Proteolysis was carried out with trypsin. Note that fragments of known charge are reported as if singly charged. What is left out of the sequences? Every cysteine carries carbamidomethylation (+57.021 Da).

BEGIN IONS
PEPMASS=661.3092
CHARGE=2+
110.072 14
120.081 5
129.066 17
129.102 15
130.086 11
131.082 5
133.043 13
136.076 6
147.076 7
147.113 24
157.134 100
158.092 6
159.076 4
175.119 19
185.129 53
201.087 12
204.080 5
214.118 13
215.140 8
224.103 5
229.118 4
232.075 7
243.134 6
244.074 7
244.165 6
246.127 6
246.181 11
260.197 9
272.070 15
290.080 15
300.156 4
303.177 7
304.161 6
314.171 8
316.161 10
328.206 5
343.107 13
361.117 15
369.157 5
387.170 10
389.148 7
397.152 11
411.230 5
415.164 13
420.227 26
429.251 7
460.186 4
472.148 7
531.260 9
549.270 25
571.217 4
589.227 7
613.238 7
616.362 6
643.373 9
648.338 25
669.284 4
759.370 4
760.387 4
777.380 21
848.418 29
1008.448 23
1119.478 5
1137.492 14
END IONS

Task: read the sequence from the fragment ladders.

Precursor (2+) at m/z 661.3092: neutral mass 1320.604 Da.

Take water plus a proton (19.018) as the start and read the y series from the C-terminus:
y1 147.113: +128.095 = K
y2 260.197: +113.084 = L/I
y3 420.227: +160.030 = C(+57.02)
y4 549.270: +129.043 = E
y5 648.338: +99.068 = V
y6 777.380: +129.042 = E
y7 848.418: +71.038 = A
y8 1008.448: +160.030 = C(+57.02)
y9 1137.492: +129.044 = E
Step from the last y ion to MH+: 184.12 = a gap that may be A + L/I (this step gives no order)

In the b series, reading runs from the N-terminus and begins at a proton (1.007):
b2 185.129: +184.122 = a gap that may be A + L/I (this step gives no order)
b3 314.171: +129.042 = E

Together the steps give {184.122}ECAEVECLK, with each open stretch written as its mass. Read L as L or I.

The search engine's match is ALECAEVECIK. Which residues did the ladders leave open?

- AL: calculated 184.121, observed 184.122
Peptide mass: 1320.605 Da (calculated).

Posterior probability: 99%
Matched peaks: 157.13 (a2) | 185.13 (b2) | 848.42 (y7) | 420.23 (y3) | 549.27 (y4) | 648.34 (y5) | 147.11 (y1) | 1008.45 (y8) | 777.38 (y6) | 129.10 (y1-H2O) | 290.08 (int. EC) | 361.12 (int. ECA) | 272.07 (int. EC-H2O) | 1137.49 (y9) | 343.11 (int. ECA-H2O) | 133.04 (Imm-C(cam)) | 201.09 (int. AE) | 130.09 (y1-NH3) | 316.16 (y5-NH3(2+)) | 260.20 (y2) | 531.26 (y4-H2O) | 314.17 (b3) | 215.14 (int. LE-CO) | 389.15 (int. VEC) | 232.08 (int. CA) | 243.13 (int. LE) | 204.08 (int. CA-CO) | 1119.48 (y9-H2O) | 759.37 (y6-H2O) | 300.16 (int. AEV) | 229.12 (int. EV) | 460.19 (int. CAEV)